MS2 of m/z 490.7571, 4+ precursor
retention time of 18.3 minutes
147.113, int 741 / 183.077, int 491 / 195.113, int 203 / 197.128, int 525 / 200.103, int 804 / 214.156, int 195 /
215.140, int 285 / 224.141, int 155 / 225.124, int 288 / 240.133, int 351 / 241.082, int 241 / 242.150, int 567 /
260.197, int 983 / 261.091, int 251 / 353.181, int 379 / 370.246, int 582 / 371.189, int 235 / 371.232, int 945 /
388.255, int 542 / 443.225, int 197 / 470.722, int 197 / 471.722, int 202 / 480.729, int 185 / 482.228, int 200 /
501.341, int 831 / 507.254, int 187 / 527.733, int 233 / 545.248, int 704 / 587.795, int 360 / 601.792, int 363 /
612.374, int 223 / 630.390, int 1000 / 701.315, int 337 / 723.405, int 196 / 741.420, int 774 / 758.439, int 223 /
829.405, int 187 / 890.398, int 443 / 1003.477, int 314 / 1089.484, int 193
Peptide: AQKDEEKMEIQEIQLK [99%]
Modifications: none; Calculated mass: 1958.9983 Da; Error: +0.5 ppm; Intensity explained: 71%; Source protein: Tropomyosin alpha-1 chain (TPM1, P09493); Taxon: Homo sapiens; Precursor neutral mass: 1958.999 Da
Assigned peaks: 147.113 y1+ | 183.077 b2-NH3+ | 200.103 b2+ | 214.156 internal-IQ-CO | 242.150 internal-IQ | 260.197 y2+ | 261.091 internal-ME | 370.246 y3-H2O+ | 371.232 y3-NH3+ | 388.255 y3+ | 443.225 b4+ | 471.722 b8-H2O++ | 480.729 b8++ | 501.341 y4+ | 545.248 b9++ | 601.792 b10++ | 612.374 y5-H2O+ | 630.390 y5+ | 701.315 b6+ | 741.420 y6-NH3+ | 758.439 y6+ | 829.405 b7+ | 1089.484 b9+

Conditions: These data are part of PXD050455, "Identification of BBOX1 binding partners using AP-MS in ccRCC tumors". The sample derives from Homo sapiens. Sample conditions: material: cell-derived xenograft tumor; extract: HA-agarose immunoprecipitate, tryptic digest. The protease used was trypsin. Recorded with HCD fragmentation (instrument: Q Exactive HF).